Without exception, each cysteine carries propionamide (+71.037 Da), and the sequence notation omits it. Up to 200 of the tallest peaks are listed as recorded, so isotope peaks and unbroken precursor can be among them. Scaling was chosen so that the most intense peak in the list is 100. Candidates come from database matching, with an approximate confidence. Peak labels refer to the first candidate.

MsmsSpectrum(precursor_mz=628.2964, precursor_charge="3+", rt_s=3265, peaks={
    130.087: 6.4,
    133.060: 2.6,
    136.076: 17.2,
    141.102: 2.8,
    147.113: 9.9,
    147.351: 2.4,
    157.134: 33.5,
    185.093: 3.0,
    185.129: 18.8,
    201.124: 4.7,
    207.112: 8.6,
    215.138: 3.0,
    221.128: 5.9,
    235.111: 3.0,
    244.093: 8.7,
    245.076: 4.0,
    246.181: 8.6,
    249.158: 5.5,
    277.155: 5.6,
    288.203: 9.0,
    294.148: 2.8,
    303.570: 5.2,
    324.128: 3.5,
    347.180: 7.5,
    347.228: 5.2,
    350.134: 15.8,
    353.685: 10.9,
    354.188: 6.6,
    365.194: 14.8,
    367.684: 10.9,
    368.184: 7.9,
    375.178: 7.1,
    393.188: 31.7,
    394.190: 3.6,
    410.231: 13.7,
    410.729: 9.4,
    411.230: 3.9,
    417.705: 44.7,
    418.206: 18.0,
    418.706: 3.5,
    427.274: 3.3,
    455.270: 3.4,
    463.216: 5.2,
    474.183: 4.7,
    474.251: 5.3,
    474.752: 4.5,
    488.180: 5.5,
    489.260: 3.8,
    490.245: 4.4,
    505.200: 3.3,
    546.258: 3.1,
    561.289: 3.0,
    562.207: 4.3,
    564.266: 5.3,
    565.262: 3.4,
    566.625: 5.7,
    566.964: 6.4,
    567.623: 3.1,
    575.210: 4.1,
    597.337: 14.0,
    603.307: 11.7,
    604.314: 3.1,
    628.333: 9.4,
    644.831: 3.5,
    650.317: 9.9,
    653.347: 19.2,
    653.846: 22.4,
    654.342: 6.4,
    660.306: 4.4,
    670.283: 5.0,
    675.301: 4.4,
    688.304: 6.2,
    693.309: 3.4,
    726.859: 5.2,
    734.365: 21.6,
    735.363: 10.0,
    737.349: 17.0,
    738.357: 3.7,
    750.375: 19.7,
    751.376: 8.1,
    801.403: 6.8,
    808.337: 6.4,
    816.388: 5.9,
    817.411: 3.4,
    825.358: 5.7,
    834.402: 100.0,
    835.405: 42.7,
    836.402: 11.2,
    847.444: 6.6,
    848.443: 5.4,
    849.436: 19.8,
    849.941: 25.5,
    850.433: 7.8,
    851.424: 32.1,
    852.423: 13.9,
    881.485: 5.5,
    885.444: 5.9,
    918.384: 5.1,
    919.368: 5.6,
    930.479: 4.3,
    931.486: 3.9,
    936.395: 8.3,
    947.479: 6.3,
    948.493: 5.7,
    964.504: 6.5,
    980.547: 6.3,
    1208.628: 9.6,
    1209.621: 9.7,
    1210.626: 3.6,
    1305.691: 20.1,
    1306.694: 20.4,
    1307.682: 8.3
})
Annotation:
mz,ion
147.113,y1
347.228,y3
650.317,y5
737.349,y6
834.402,y7
417.705,y7(2+)
947.479,y8
474.251,y8(2+)
660.306,y11(2+)
350.134,b3
463.216,b4
564.266,b5
693.309,b6
808.337,b7
936.395,b8
130.087,y1-NH3
816.388,y7-H2O
546.258,b5-H2O
675.301,b6-H2O
918.384,b8-H2O
919.368,b8-NH3
207.112,a2
474.183,int(TEDQ)
488.180,int(PSCE)
575.210,int(PSCES)
136.076,imm. Y
418.206,y7(2+) iso1
418.706,y7(2+) iso2
474.752,y8(2+) iso1
738.357,y6 iso1
835.405,y7 iso1
836.402,y7 iso2
Best hit: YADLTEDQLPSCESLK, confident
PTMs: only the fixed ones
Calculated mass: 1881.8666 Da
Share of listed intensity explained: 36%
Bond coverage: 11 of 15
Source protein: Phosphoglycerate mutase 1 (PGAM1, Q3SZ62)
Position in protein: 142-157
Taxon: Bos taurus
Neutral mass: 1881.867 Da

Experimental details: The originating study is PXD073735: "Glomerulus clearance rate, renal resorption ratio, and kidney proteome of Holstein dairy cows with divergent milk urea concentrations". Material from Bos taurus was analysed. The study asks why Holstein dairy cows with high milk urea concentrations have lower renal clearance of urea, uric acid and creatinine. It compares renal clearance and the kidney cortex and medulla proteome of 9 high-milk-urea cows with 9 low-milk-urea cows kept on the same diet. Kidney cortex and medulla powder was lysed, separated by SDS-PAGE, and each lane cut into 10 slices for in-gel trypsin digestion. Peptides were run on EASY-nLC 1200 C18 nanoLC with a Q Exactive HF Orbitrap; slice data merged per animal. Sample conditions: strain: German Holstein; material: kidney cortex and medulla; medium: total mixed ration, 15% crude protein. Enzyme used for proteolysis: trypsin. Spectra from Q Exactive HF.